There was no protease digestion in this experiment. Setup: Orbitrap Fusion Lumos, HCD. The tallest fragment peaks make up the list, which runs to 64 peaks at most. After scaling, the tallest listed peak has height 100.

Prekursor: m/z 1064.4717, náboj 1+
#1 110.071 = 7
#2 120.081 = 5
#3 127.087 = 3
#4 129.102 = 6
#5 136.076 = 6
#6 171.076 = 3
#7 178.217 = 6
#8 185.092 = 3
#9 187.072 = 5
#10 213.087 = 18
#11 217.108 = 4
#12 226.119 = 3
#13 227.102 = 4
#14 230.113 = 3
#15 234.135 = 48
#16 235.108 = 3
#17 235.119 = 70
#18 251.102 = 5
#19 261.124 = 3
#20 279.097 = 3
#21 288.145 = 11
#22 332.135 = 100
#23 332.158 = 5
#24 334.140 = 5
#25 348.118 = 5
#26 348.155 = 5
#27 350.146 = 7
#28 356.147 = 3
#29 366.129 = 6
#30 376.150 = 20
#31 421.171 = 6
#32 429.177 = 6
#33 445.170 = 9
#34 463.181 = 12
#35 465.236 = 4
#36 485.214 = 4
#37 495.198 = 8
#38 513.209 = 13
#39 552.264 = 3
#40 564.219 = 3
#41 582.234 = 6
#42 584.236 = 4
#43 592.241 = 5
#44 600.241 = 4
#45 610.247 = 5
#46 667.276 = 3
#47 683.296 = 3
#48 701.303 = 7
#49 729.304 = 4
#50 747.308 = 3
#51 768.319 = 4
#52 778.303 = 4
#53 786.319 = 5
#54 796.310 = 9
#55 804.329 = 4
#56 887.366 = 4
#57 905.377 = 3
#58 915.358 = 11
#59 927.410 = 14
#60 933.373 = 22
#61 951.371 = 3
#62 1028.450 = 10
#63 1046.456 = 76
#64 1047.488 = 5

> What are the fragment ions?
465.236,y4
552.264,y5 +S
927.410,y8 +PDY
235.119,b2 +HP
350.146,b3 +D
513.209,b4 +Y
600.241,b5 +S
747.308,b6 +F
804.329,b7 +G
933.373,b8 +E
495.198,b4-H2O
582.234,b5-H2O
729.304,b6-H2O
786.319,b7-H2O
915.358,b8-H2O
485.214,a4
905.377,a8
1046.456,precursor-H2O
185.092,int. PD-CO
187.072,int. GE
213.087,int. PD
235.108,int. SF
251.102,int. YS
279.097,int. DY
334.140,int. FGE
348.118,int. DYS-H2O
366.129,int. DYS
376.150,int. PDY
421.171,int. SFGE
463.181,int. PDYS
610.247,int. PDYSF
667.276,int. PDYSFG
110.071,imm H
120.081,imm F
136.076,imm Y

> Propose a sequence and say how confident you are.
HPDYSFGEL, 0.99